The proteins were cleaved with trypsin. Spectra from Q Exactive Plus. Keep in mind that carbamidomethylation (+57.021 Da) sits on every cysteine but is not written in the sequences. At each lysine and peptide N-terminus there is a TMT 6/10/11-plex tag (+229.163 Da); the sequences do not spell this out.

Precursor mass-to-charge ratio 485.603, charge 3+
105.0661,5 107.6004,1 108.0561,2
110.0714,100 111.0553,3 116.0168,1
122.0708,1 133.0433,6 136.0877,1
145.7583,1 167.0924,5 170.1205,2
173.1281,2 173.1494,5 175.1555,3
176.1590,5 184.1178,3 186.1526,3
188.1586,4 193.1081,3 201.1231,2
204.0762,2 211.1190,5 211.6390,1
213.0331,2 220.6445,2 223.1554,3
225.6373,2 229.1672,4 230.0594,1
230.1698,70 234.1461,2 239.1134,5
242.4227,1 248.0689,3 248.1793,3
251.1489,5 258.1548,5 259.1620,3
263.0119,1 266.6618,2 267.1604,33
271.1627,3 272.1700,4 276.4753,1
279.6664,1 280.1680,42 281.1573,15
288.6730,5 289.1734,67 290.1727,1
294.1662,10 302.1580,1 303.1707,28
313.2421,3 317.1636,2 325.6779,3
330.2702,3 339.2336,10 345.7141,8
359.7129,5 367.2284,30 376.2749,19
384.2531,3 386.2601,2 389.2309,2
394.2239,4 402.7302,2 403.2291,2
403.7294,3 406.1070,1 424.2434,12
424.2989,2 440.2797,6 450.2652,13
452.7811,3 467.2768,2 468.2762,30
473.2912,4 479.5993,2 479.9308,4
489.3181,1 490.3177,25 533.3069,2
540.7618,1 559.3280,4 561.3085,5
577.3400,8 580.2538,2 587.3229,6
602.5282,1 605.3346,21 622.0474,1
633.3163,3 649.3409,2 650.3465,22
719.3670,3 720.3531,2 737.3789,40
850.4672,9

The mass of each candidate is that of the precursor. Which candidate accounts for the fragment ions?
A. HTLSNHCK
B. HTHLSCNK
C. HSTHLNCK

Chosen: B (HTHLSCNK). Matched b and y fragment ions: 4 for A, 13 for B and 6 for C.

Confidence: 99%
Fragment matches: imm H 110.0714, cleaved tag 230.1698, y4 737.3789, b1 367.2284, b2 468.2762, b3^2+ 303.1707, y2 490.3177, y3 650.3465, b3 605.3346, y1 376.2749, b2-H2O 450.2652, a1 339.2336, b3-H2O^2+ 294.1662, y5 850.4672, a3 577.3400, a2 440.2797, imm C(cam) 133.0433, b3-H2O 587.3229, int TH-CO 211.1190, b4^2+ 359.7129, int TH 239.1134, int HL 251.1489, b5-H2O^2+ 394.2239, y2-NH3 473.2912, prec-NH3^3+ 479.9308, y3^2+ 325.6779, b1^2+ 184.1178, y3-NH3 633.3163, int SC 248.0689, int HL-CO 223.1554, y4-H2O 719.3670, prec-H2O^3+ 479.5993, b5^2+ 403.2291, y4-NH3 720.3531, b2-H2O^2+ 225.6373, y3-NH3^2+ 317.1636, int LS 201.1231, int LS-CO 173.1281, int SC-H2O 230.0594